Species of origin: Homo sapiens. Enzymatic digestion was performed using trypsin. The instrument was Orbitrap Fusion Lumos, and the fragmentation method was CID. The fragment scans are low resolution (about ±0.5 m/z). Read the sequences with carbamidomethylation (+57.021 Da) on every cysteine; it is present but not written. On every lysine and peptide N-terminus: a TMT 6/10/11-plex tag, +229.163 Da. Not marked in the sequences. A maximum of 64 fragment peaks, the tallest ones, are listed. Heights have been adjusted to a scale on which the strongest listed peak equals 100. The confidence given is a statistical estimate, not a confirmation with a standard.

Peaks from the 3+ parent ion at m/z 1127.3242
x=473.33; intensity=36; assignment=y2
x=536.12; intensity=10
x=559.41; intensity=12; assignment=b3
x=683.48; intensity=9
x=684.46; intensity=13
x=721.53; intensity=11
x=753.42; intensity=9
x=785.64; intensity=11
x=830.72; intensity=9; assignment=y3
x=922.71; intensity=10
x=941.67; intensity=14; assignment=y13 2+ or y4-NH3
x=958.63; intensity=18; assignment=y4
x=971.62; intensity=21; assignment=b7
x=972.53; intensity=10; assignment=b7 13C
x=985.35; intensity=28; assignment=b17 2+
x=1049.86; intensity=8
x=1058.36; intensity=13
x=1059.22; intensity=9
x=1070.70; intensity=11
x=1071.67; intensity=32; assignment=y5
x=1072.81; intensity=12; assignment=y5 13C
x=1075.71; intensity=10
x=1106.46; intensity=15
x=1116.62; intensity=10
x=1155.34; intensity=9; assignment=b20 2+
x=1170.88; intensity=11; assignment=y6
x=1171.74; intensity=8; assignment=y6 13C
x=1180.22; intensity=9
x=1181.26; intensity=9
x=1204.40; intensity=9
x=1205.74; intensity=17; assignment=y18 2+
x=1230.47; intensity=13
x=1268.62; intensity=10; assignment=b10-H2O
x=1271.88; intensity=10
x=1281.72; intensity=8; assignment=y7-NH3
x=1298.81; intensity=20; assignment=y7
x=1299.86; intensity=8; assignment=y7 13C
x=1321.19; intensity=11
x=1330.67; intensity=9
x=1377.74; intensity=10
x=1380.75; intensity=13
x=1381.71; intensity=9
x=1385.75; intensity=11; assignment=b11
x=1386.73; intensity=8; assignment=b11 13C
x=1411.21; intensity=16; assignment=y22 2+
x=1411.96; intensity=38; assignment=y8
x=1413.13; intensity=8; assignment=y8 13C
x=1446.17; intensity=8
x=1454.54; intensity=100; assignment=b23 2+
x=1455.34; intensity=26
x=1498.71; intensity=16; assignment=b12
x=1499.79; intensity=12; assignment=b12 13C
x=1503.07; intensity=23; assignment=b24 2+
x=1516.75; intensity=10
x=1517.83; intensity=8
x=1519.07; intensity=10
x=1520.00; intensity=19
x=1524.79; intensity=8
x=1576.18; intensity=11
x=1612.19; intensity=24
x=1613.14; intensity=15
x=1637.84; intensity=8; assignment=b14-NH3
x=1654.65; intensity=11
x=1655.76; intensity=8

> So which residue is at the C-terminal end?
Lysine, symbol K.

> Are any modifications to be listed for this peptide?
Modifications to report: none.

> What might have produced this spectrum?
ISEPEADVESVLGVSNLLQVLQKPK (firm, 99%)

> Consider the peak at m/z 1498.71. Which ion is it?
For m/z 1498.71, the assignment is b12: the first 12 residues (ISEPEADVESVL), charge 1+.

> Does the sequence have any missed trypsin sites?
Zero.

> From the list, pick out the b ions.
b3, b7, b11, b12, b17, b20, b23 and b24.